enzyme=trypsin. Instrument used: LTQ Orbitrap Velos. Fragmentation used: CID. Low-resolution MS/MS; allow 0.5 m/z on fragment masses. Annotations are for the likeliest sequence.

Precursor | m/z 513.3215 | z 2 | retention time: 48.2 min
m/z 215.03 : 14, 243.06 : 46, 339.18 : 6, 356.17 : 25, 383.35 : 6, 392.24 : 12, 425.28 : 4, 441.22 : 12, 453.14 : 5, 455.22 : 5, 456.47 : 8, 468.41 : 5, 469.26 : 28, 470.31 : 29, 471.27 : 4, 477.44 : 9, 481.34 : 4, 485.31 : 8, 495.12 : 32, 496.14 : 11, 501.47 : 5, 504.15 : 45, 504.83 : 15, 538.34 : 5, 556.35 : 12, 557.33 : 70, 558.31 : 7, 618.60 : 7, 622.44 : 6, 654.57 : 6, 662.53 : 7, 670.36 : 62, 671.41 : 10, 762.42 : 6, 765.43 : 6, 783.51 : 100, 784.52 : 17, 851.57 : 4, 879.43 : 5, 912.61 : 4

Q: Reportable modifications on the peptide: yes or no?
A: The answer is no.

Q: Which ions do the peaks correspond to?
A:
  470.31 y4
  557.33 y5
  670.36 y6
  783.51 y7
  392.24 y7^2
  912.61 y8
  243.06 b2
  356.17 b3
  469.26 b4
  556.35 b5
  851.57 b8
  765.43 y7-H2O
  339.18 b3-NH3
  538.34 b5-H2O
  215.03 a2
  441.22 a4
  504.15 p-H2O^2
  471.27 y4 M+1
  558.31 y5 M+1
  671.41 y6 M+1
  784.52 y7 M+1

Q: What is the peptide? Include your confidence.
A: LEILSPVVR
Match probability: 99%
Alternatives: -

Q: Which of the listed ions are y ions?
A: y4, y5, y6, y7 and y8.

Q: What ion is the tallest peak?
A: Peak m/z 783.51 -> y7: the last 7 residues (ILSPVVR), charge 1+.